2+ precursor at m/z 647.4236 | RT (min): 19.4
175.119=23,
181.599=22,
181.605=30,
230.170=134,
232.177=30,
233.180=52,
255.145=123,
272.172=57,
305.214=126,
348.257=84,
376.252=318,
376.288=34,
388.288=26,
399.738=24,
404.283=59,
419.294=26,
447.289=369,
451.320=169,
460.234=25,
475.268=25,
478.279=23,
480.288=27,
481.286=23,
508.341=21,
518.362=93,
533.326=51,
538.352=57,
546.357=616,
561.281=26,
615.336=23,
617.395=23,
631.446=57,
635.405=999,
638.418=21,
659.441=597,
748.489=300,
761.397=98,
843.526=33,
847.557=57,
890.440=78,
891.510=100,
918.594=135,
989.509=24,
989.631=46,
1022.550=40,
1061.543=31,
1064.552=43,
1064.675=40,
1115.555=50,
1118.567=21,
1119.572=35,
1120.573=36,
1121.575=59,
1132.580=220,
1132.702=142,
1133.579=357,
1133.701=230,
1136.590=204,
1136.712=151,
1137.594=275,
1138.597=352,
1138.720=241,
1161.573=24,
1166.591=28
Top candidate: [TMTpro]-AAVLPSK[TMTpro], probability 99%
Formula: C47[13C]14H106N10[15N]4O15 | Precursor mass error: +1.0 ppm | From protein: Reticulon-4 (Rtn4, Q99P72) | Location: 121-127 | Organism: Mus musculus | Order not shown by the fragments: none
Peak annotations: 305.214 (whole tag), 348.257 (a1), 376.252 (b1), 419.294 (a2), 447.289 (b2), 451.320 (y1), 518.362 (a3), 538.352 (y2), 546.357 (b3), 617.395 (y3-H2O), 631.446 (a4), 635.405 (y3), 638.418 (p-H2O^2), 659.441 (b4), 748.489 (y4), 843.526 (b6), 847.557 (y5), 918.594 (y6)

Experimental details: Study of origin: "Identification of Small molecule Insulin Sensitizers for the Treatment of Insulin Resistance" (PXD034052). Sample organism: Mus musculus. Conditions of this sample: multiplex: pooled TMTpro-16plex channels of mixed experimental conditions. The proteins underwent trypsin digestion. Peptides were fragmented with HCD and the spectra were recorded on Orbitrap Eclipse.